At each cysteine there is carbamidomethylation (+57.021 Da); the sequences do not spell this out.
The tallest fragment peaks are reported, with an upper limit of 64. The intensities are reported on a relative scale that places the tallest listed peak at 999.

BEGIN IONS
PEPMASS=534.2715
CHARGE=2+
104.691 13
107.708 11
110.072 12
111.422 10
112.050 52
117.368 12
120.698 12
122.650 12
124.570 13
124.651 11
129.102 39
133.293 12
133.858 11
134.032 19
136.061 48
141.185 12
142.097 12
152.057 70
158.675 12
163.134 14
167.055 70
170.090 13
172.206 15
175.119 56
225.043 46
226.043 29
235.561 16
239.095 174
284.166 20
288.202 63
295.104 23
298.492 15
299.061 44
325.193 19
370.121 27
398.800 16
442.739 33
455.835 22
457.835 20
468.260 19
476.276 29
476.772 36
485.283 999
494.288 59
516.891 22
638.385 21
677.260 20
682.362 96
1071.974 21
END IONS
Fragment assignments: -
Leading candidate: unassigned
Measured neutral mass: 1066.528 Da

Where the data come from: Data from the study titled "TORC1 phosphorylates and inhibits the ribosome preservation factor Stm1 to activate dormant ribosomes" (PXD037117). Species listed for the study: Saccharomyces cerevisiae and Homo sapiens. The sample: extract: phosphopeptides (Fe(III)-IMAC enrichment). The instrument used was Orbitrap Fusion Lumos.